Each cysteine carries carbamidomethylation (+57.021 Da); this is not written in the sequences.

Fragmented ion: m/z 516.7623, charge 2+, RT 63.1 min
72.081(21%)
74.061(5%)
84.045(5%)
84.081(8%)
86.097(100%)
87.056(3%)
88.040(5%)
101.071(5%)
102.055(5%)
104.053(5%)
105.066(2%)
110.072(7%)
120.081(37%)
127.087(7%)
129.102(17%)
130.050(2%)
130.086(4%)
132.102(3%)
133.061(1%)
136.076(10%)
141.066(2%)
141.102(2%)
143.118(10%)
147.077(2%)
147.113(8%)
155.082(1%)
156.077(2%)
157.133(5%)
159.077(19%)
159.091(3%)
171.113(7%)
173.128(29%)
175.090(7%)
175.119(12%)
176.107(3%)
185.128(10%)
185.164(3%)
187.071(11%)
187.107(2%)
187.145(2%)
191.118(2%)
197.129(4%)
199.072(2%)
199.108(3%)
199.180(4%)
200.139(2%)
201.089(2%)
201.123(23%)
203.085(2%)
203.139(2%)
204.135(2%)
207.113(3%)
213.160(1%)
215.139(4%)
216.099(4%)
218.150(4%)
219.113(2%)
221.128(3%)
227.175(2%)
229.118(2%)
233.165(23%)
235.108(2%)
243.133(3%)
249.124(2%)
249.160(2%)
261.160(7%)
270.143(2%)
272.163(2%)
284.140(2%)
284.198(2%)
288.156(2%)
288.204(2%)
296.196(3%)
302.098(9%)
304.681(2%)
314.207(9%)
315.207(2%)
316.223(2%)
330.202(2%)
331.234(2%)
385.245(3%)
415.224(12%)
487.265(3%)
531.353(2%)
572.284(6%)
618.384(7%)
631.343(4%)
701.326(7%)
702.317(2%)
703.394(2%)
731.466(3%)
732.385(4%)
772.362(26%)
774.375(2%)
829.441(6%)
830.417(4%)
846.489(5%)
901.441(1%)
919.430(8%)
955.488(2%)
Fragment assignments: 86.097 imm(L/I), 120.081 imm(F), 772.362 y6+, 233.165 a2+, 175.119 y1+, 136.076 imm(Y), 919.430 y7+, 261.160 b2+, 701.326 y5+, 572.284 y4+, 84.045 imm(E-H2O), 102.055 imm(E)
Call: IFAESFYR (confidence 95%)
Formula: C50H69N11O13; Bonds covered: 5 of 7; Protein match: Alcohol dehydrogenase 3 (GL50803_003861, E2RU89); Position in protein: 400-407; Taxon: Giardia intestinalis; Measured neutral mass: 1031.510 Da

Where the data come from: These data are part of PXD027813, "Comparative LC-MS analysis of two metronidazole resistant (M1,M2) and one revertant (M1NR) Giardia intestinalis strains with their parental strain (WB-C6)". The sample is from Giardia lamblia ATCC 50803. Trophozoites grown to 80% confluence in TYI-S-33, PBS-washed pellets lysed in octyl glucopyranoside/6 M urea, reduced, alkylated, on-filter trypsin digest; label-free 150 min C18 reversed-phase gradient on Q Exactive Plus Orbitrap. Recorded for this sample: material: trophozoite cells; medium: TYI-S-33; strain: WB-C6; genotype: parental, metronidazole sensitive. The proteins had been digested by trypsin. Instrument = Q Exactive Plus; fragmentation = HCD.